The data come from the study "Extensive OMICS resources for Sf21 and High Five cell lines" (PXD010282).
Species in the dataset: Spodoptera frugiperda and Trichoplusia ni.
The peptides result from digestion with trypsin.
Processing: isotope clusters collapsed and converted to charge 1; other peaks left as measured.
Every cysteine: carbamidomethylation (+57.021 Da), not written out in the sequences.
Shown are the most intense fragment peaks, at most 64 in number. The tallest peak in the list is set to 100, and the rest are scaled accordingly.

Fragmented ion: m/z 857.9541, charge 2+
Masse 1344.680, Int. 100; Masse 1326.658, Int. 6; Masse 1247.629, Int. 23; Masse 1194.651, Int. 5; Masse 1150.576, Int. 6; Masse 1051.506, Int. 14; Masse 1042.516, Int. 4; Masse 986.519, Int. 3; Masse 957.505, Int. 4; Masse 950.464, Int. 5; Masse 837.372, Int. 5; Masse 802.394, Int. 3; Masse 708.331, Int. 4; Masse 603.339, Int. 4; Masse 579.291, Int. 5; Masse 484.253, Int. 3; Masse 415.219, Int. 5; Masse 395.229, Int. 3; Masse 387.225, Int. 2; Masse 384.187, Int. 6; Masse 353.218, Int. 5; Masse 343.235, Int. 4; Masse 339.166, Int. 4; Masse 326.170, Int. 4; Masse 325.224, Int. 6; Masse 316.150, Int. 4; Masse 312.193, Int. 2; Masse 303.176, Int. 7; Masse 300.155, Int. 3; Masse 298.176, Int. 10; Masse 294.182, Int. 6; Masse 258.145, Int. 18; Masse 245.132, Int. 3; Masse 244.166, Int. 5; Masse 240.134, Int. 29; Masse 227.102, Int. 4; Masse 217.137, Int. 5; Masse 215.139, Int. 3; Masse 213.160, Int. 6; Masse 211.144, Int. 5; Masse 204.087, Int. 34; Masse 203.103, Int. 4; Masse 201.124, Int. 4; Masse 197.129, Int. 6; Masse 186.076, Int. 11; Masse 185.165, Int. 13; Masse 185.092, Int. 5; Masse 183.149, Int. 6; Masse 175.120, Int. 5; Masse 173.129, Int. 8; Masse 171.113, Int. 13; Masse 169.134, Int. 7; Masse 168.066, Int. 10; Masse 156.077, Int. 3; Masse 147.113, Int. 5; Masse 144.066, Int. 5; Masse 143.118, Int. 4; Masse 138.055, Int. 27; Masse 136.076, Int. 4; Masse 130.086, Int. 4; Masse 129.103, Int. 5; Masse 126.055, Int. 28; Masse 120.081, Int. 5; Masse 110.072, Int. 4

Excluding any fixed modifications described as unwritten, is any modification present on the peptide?
No, none.

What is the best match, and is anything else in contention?
VASIPPVTLEEFEQR (99%)

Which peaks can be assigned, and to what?
- imm F, 120.081
- a2, 143.118
- int(PV-28), 169.134
- b2, 171.113
- int(SI-28), 173.129
- y1, 175.120
- int(IP-28), 183.149
- int(PV), 197.129
- int(SI), 201.124
- int(IP), 211.144
- int(TL), 215.139
- b3-18, 240.134
- b3, 258.145
- int(PPV), 294.182
- int(SIP), 298.176
- y2, 303.176
- b4-18, 353.218
- int(SIPP), 395.229
- y4, 579.291
- y5, 708.331
- y6, 837.372
- y7, 950.464
- y8, 1051.506
- y9, 1150.576
- y10, 1247.629
- y11-18, 1326.658
- y11, 1344.680

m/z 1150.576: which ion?
Peak m/z 1150.576 -> y9: the last 9 residues (VTLEEFEQR), charge 1+.